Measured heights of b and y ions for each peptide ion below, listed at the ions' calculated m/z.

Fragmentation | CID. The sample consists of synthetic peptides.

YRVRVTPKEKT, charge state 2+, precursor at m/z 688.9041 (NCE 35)
320.172	10 "b2"
500.806	80 "b8++"
565.327	150 "b9++"
575.341	20 "b4"
602.351	30 "y5"
607.372	60 "y10++"
629.375	1000 "b10++"
674.410	10 "b5"
802.467	10 "y7"
958.568	10 "y8"
1057.636	30 "y9"

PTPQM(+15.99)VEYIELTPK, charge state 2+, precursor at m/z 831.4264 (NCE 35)
244.166	10 "y2"
345.213	20 "y3"
587.340	20 "y5"
700.424	110 "y6"
732.376	1000 "y12++"
782.900	40 "y13++"
799.365	60 "b7"
863.487	30 "y7"
992.530	50 "y8"
1091.598	30 "y9"
1204.555	10 "b10"
1238.634	50 "y10"
1317.640	10 "b11"
1366.692	20 "y11"
1418.687	20 "b12"
1463.745	30 "y12"

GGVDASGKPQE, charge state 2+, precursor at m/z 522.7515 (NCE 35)
214.119	87 "b3"
329.146	188 "b4"
373.172	551 "y3"
400.183	522 "b5"
416.196	43 "y8++"
449.225	290 "b10++"
465.730	174 "y9++"
487.215	435 "b6"
494.241	72 "y10++"
501.267	203 "y4"
544.236	72 "b7"
558.288	797 "y5"
645.320	1000 "y6"
672.331	449 "b8"
716.357	377 "y7"
769.384	29 "b9"
831.384	348 "y8"
897.442	290 "b10"

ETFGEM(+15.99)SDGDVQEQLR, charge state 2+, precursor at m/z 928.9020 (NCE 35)
288.203	80 "y2"
378.166	10 "b3"
416.262	190 "y3"
435.187	10 "b4"
530.257	10 "y9++"
545.304	530 "y4"
564.230	40 "b5"
647.291	80 "y11++"
673.363	870 "y5"
711.265	90 "b6"
740.323	250 "y13++"
772.431	360 "y6"
798.297	60 "b7"
813.857	1000 "y14++"
864.381	220 "y15++"
887.458	230 "y7"
913.324	120 "b8"
944.480	550 "y8"
970.346	10 "b9"
1059.506	350 "y9"
1085.373	120 "b10"
1146.539	540 "y10"
1184.441	150 "b11"
1293.574	390 "y11"
1312.500	110 "b12"
1422.617	40 "y12"
1441.542	80 "b13"
1479.638	120 "y13"
1569.601	40 "b14"
1682.685	80 "b15"

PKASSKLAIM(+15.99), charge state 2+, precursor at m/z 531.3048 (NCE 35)
166.053	171 "y1"
226.155	314 "b2"
279.137	114 "y2"
297.192	114 "b3"
350.174	57 "y3"
384.224	57 "b4"
392.240	29 "b8++"
418.731	57 "y8++"
448.782	286 "b9++"
463.258	57 "y4"
471.256	86 "b5"
482.778	457 "y9++"
591.353	86 "y5"
599.351	57 "b6"
678.385	114 "y6"
712.435	57 "b7"
765.417	286 "y7"
783.472	143 "b8"
836.455	1000 "y8"
896.556	400 "b9"

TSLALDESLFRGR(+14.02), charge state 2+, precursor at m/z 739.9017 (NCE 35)
246.156	40 "y2"
302.171	30 "b3"
373.208	40 "b4"
375.224	100 "y6++"
439.746	1000 "y7++"
486.292	10 "b5"
497.259	40 "y8++"
549.326	20 "y4"
553.801	50 "y9++"
589.320	80 "y10++"
601.319	50 "b6"
617.327	110 "b11++"
645.862	110 "y11++"
662.410	20 "y5"
689.378	50 "y12++"
730.362	640 "b7"
749.442	90 "y6"
878.484	170 "y7"
993.511	30 "y8"
1106.595	20 "y9"
1177.632	10 "y10"
1233.647	50 "b11"
1290.669	80 "b12"

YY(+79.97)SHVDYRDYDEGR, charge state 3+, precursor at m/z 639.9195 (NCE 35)
232.140	40 "y2"
361.183	90 "y3"
407.100	50 "b2"
455.704	10 "y7++"
476.210	10 "y4"
494.132	20 "b3"
537.236	1000 "y8++"
582.729	30 "b8++"
594.749	120 "y9++"
631.191	80 "b4"
712.813	110 "y11++"
730.260	40 "b5"
754.300	10 "y6"
756.329	190 "y12++"
779.288	100 "b11++"
843.809	70 "b12++"
845.287	410 "b6"
877.844	30 "y13++"

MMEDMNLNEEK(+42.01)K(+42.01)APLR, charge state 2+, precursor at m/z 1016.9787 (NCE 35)
385.256	1000 "y3"
392.131	20 "b3"
456.293	920 "y4"
507.158	80 "b4"
527.798	10 "y8++"
584.820	30 "y9++"
626.398	640 "y5"
638.198	60 "b5"
641.362	30 "y10++"
698.383	10 "y11++"
752.241	80 "b6"
763.903	20 "y12++"
789.336	20 "b12++"
796.504	470 "y6"
821.417	50 "y13++"
865.325	250 "b7"
873.381	20 "b14++"
885.938	70 "y14++"
925.547	470 "y7"
951.458	60 "y15++"
979.368	100 "b8"
1054.589	400 "y8"
1108.411	140 "b9"
1168.632	980 "y9"
1237.453	110 "b10"
1281.716	340 "y10"
1395.759	380 "y11"
1407.559	130 "b11"
1526.800	110 "y12"
1577.664	300 "b12"
1641.827	70 "y13"
1648.702	460 "b13"
1770.869	10 "y14"
1858.838	60 "b15"

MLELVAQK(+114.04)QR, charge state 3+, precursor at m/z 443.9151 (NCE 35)
175.119	70 "y1"
245.132	280 "b2"
273.161	40 "y3++"
303.178	190 "y2"
337.191	80 "y4++"
372.709	340 "y5++"
374.174	120 "b3"
422.243	260 "y6++"
478.785	290 "y7++"
487.258	80 "b4"
514.284	40 "b8++"
543.307	1000 "y8++"
545.315	250 "y3"
578.313	50 "b9++"
586.327	120 "b5"
599.849	690 "y9++"
657.364	60 "b6"
673.374	100 "y4"
744.411	150 "y5"
785.423	10 "b7"
843.480	30 "y6"

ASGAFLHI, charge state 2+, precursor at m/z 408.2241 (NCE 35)
132.102	40 "y1"
159.076	270 "b2"
216.098	50 "b3"
269.161	100 "y2"
287.135	210 "b4"
329.190	90 "y6++"
342.677	80 "b7++"
372.706	160 "y7++"
382.245	170 "y3"
434.203	100 "b5"
529.313	480 "y4"
547.287	50 "b6"
600.350	100 "y5"
657.372	1000 "y6"
684.346	90 "b7"
744.404	80 "y7"

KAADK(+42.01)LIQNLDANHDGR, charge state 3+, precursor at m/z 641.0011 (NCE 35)
200.139	20 "b2"
232.140	340 "y2"
242.617	90 "y4++"
271.176	20 "b3"
278.658	10 "b5++"
299.638	30 "y5++"
335.157	190 "y6++"
347.167	130 "y3"
386.203	250 "b4"
391.742	30 "b7++"
392.670	120 "y7++"
449.212	90 "y8++"
455.771	40 "b8++"
484.226	220 "y4"
506.234	100 "y9++"
512.793	240 "b9++"
556.309	150 "b5"
569.335	180 "b10++"
570.263	130 "y10++"
598.269	270 "y5"
626.805	290 "y11++"
662.367	40 "b12++"
669.393	750 "b6"
683.347	120 "y12++"
719.388	20 "b13++"
768.400	520 "y13++"
782.477	500 "b7"
784.333	900 "y7"
787.918	100 "b14++"
825.913	180 "y14++"
845.431	1000 "b15++"
861.432	220 "y15++"
873.942	40 "b16++"
897.417	1000 "y8"
910.536	190 "b8"
1011.460	250 "y9"
1024.579	200 "b9"
1137.663	50 "b10"
1139.519	100 "y10"
1252.690	110 "b11"
1323.727	20 "b12"
1437.770	20 "b13"

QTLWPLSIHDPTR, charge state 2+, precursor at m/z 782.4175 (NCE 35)
230.114	20 "b2"
343.198	60 "b3"
373.219	270 "y3"
413.214	20 "y7++"
469.756	20 "y8++"
488.246	90 "y4"
518.283	230 "y9++"
529.277	120 "b4"
596.311	20 "b10++"
611.322	150 "y10++"
625.305	140 "y5"
626.330	70 "b5"
644.838	30 "b11++"
667.864	90 "y11++"
695.362	40 "b12++"
718.388	170 "y12++"
738.389	180 "y6"
739.414	110 "b6"
825.421	150 "y7"
826.446	50 "b7"
938.505	30 "y8"
939.530	30 "b8"
1035.558	1000 "y9"
1076.589	50 "b9"
1191.616	110 "b10"
1221.637	150 "y10"
1334.722	40 "y11"
1389.716	20 "b12"

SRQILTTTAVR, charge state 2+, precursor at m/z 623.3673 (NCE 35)
175.119	49 "y1"
244.140	271 "b2"
274.187	49 "y2"
345.224	86 "y3"
372.199	86 "b3"
437.771	12 "y8++"
446.272	136 "y4"
451.259	62 "b8++"
485.283	86 "b4"
486.777	49 "b9++"
536.311	37 "b10++"
547.320	296 "y5"
579.851	62 "y10++"
598.367	222 "b5"
648.367	704 "y6"
699.415	123 "b6"
761.452	901 "y7"
800.462	99 "b7"
874.536	593 "y8"
901.510	136 "b8"
972.547	531 "b9"
1002.594	1000 "y9"
1071.616	704 "b10"

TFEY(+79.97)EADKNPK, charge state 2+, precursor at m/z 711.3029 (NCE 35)
244.166	290 "y2"
249.123	110 "b2"
358.208	260 "y3"
378.166	80 "b3"
486.303	1000 "y4"
522.724	210 "y8++"
587.245	410 "y9++"
589.724	20 "b9++"
601.330	230 "y5"
621.196	180 "b4"
638.250	50 "b10++"
660.779	370 "y10++"
672.367	300 "y6"
750.238	110 "b5"
801.410	270 "y7"
821.275	80 "b6"
936.302	720 "b7"
1044.440	390 "y8"
1064.397	170 "b8"
1173.482	350 "y9"
1178.440	220 "b9"